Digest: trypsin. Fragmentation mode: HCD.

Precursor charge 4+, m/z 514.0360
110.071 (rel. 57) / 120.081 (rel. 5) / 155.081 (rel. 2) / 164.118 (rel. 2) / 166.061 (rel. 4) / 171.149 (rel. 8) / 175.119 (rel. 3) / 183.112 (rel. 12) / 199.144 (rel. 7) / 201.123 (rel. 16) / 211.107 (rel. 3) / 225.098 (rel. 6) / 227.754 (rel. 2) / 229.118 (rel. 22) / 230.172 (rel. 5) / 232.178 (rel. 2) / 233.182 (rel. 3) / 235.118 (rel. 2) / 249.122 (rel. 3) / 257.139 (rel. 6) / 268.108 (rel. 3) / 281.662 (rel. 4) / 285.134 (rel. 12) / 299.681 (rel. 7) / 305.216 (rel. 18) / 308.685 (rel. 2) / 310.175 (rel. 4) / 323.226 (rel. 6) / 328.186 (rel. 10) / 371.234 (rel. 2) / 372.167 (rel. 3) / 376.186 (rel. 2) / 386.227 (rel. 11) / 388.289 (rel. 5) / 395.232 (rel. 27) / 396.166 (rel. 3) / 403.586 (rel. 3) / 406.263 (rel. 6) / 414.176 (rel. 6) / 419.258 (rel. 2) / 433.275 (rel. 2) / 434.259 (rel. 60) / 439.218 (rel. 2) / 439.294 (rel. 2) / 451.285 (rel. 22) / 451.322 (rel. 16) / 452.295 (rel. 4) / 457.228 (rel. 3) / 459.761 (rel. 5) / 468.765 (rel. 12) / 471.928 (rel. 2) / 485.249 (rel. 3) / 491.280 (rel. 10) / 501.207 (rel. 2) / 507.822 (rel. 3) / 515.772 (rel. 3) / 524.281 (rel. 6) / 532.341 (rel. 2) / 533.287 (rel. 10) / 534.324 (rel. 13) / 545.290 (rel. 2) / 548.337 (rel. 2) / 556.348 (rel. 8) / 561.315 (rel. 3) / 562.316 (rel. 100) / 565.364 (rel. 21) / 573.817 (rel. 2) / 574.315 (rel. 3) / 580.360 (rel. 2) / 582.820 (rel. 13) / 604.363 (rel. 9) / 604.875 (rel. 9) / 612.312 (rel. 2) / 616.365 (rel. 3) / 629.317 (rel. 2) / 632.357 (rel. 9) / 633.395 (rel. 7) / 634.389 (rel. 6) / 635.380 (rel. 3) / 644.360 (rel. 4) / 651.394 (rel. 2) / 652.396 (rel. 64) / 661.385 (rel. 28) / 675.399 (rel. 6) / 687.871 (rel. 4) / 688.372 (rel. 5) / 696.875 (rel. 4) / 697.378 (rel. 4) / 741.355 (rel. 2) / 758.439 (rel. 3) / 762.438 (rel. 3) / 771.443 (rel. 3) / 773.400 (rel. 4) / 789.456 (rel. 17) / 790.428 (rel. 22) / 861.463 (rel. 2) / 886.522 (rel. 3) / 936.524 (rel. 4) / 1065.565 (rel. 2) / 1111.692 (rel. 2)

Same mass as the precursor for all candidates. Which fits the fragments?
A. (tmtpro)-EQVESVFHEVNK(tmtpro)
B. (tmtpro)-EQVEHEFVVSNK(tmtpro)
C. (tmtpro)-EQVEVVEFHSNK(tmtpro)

C, sequence (tmtpro)-EQVEVVEFHSNK(tmtpro). Matched fragment ions of the b and y series: 8 for A, 9 for B and 16 for C.

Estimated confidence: 99%
Peaks accounted for:
- immonium H, 110.071
- immonium F, 120.081
- internal VV-CO, 171.149
- internal VV, 199.144
- internal VE-CO, 201.123
- internal VE-H2O, 211.107
- internal HS, 225.098
- internal VE, 229.118
- internal FH-CO, 257.139
- internal FH, 285.134
- intact tag, 305.216
- internal VEV-H2O, 310.175
- internal VEV, 328.186
- internal FHS, 372.167
- internal VEF, 376.186
- y_4-H2O++, 386.227
- y_4++, 395.232
- internal EFH-H2O, 396.166
- a_1, 406.263
- internal EFH, 414.176
- b_1, 434.259
- y_1, 451.322
- internal EVVE, 457.228
- y_5-H2O++, 459.761
- y_5++, 468.765
- internal EFHS, 501.207
- y_6-H2O++, 524.281
- y_6++, 533.287
- a_2, 534.324
- b_2-NH3, 545.290
- y_2-NH3, 548.337
- b_2, 562.316
- y_2, 565.364
- y_7-H2O++, 573.817
- y_7++, 582.820
- y_8++, 632.357
- a_3, 633.395
- y_3-H2O, 634.389
- b_3-NH3, 644.360
- y_3, 652.396
- b_3, 661.385
- y_9-H2O++, 687.871
- y_9-H2O++ isotope, 688.372
- y_9++, 696.875
- y_9++ isotope, 697.378
- y_4-H2O, 771.443
- b_4-NH3, 773.400
- y_4, 789.456
- b_4, 790.428
- y_5, 936.524
- y_6, 1065.565